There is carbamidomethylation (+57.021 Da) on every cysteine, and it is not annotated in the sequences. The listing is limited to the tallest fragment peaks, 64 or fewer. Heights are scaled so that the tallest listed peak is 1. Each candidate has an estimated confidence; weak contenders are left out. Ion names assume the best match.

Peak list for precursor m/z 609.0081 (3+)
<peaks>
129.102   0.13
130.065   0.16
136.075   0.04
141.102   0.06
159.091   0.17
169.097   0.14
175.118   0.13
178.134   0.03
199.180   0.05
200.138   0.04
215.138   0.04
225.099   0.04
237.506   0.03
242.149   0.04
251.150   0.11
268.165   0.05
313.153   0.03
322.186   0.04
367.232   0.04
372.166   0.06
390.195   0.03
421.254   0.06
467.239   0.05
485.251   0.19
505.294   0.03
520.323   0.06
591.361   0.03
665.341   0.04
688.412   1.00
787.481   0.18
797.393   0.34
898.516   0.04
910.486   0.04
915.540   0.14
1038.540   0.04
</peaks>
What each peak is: {"141.10": "int(PA-CO)", "169.10": "int(PA)", "175.12": "y1", "242.15": "int(IQ)", "251.15": "b2", "268.17": "int(VPA)", "322.19": "y2", "367.23": "int(VPAV)", "390.20": "b7-H2O^2", "421.25": "y3", "467.24": "b4-H2O", "485.25": "b4", "520.32": "y4", "591.36": "y5", "665.34": "b6-H2O", "688.41": "y6", "787.48": "y7", "797.39": "b7", "898.52": "y8-NH3", "915.54": "y8", "1038.54": "b9"}
Possible identities:
#1 HLSFPTNIQVPAVVFR, probability 99%
Cleavages seen: 11 of 15 | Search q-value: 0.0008 | Specificity: one end was not made by the enzyme

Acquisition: The digest was prepared with trypsin. Acquired on Q Exactive Plus.